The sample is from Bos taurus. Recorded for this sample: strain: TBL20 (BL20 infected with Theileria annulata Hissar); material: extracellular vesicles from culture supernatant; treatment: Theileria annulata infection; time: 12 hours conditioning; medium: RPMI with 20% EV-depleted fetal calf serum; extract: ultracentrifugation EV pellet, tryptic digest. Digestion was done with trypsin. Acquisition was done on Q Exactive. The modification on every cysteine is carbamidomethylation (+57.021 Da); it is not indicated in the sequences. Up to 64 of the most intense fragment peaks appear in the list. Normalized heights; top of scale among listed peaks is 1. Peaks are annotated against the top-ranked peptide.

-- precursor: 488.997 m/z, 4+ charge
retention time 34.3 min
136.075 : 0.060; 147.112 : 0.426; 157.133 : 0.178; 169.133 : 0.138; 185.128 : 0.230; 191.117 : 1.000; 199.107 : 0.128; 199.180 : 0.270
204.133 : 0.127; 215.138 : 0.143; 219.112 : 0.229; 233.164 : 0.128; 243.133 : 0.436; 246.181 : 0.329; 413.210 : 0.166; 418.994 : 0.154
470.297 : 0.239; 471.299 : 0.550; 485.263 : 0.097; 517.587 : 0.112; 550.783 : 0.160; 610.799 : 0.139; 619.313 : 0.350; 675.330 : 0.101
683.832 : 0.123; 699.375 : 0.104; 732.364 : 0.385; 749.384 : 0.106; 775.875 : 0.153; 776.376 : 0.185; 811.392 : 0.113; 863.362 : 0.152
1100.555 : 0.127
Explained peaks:
y1 147.112
y2 204.133
y7 699.375
y9^2 485.263
y10 1100.555
y10^2 550.783
y11^2 619.313
y11^3 413.210
y12^2 683.832
y13^2 732.364
y14^2 775.875
y14^3 517.587
y15^2 811.392
b2 219.112
y11-17^2 610.799
a2 191.117
internal LA-28 157.133
internal LA 185.128
y14^2 iso1 776.376
Proposed sequence: AFLASPEHMNRPINGNGK [almost certain, 99%]
Theoretical neutral mass: 1951.9687 Da | Matched intensity: 60% | Cleavages seen: 11 of 17 | Protein match: Glutathione S-transferase P (GSTP1, P28801) | Neutral mass: 1951.959 Da | Residues the ladder does not order: A1-F2, N10-R11, P12-N16